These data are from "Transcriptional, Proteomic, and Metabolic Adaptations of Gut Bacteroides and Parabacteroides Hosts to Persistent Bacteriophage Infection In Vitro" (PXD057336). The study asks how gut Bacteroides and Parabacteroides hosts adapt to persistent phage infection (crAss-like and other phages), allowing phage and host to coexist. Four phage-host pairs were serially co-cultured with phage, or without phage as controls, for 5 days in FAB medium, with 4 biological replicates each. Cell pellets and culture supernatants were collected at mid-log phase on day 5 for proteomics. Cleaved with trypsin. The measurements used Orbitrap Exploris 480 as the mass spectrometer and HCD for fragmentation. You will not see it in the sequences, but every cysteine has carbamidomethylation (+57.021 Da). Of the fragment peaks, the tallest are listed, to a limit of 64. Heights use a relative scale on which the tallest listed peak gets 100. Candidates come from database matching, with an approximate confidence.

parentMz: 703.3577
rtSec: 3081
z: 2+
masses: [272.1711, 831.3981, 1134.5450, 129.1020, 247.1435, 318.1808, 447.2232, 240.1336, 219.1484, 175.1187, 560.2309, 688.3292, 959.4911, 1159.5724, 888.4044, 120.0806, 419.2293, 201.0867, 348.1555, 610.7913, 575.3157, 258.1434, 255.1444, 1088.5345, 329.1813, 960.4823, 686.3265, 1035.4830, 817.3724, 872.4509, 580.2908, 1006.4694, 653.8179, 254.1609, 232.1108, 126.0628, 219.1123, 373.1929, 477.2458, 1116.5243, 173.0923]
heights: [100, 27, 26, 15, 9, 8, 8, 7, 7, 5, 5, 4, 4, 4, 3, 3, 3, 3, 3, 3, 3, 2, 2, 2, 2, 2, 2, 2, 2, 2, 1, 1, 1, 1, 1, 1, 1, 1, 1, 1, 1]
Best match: VFAEKPAEFDPR (confident)
Modified residues: none | Chemical formula: C65H96N16O19 | Calculated mass: 1404.7038 Da | Intensity explained: 86% | Bonds covered: 8 of 11
Assignments:
272.1711,y2
831.3981,y7
1134.5450,b10
247.1435,b2
318.1808,b3
447.2232,b4
240.1336,int. EK-H2O
219.1484,a2
175.1187,y1
560.2309,int. PAEFD
959.4911,y8
1159.5724,y10
120.0806,imm F
419.2293,a4
201.0867,int. AE
348.1555,int. FAE
575.3157,b5
258.1434,int. EK
255.1444,y2-NH3
1088.5345,y9
329.1813,int. AEK
872.4509,b8
580.2908,y10^2+
653.8179,y11^2+
254.1609,y2-H2O
219.1123,int. FA
1116.5243,b10-H2O
173.0923,int. AE-CO